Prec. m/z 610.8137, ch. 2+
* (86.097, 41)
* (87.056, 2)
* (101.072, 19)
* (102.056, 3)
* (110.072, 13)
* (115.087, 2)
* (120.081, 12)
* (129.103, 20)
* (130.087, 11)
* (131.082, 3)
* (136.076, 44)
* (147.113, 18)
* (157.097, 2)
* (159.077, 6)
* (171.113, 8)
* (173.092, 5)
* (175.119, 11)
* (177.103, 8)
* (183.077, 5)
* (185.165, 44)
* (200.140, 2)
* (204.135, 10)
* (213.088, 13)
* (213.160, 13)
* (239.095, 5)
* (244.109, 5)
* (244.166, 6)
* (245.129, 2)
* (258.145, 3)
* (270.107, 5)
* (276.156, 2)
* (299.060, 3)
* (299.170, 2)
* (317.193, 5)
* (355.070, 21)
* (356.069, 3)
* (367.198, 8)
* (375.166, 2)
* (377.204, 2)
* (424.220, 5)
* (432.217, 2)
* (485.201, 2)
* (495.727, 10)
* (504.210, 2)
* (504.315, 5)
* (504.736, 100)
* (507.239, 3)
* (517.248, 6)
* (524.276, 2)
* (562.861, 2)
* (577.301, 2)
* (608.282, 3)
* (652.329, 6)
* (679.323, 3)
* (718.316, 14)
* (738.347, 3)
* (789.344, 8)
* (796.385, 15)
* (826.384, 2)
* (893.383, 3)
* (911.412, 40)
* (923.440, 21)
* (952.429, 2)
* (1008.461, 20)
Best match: VIPDGSGAFTEK, 0.99
PTMs: none | Calculated monoisotopic mass: 1219.6085 Da | Error: +3.6 ppm | Explained intensity: 57% | Bond coverage: 8 of 11 | Protein: Glutathione-dependent peroxiredoxin (Pden_1377, A1B1T4) | Position in protein: 110-121 | Order taken from the database: V1-I2, G5-S6, G7-A8
Fragment matches: imm L/I at 86.097, imm E at 102.056, imm F at 120.081, y1-18 at 129.103, y1-17 at 130.087, y1 at 147.113, a2 at 185.165, int. PD at 213.088, b2 at 213.160, y2-18 at 258.145, int. PDG at 270.107, y2 at 276.156, y3 at 377.204, int. PDGSGA at 485.201, y10-18^2 at 495.727, y10^2 at 504.736, y4 at 524.276, y5-18 at 577.301, y6 at 652.329, y8 at 796.385, y9 at 911.412, y10 at 1008.461
Looks chimeric with: VAQPFATSGGMR [z=2] - b2 at 171.113, y1 at 175.119, b3 at 299.170, y6 at 608.282, y7 at 679.323, y8 at 826.384, y9 at 923.440

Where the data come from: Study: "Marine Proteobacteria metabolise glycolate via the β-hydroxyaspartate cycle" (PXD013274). Derived from Paracoccus denitrificans PD1222. Conditions of this sample: strain: PD1222; material: cells; time: mid-exponential phase; extract: SDS lysate, tryptic peptides (SP3). Proteins were proteolysed with trypsin. The spectra were recorded on Q Exactive.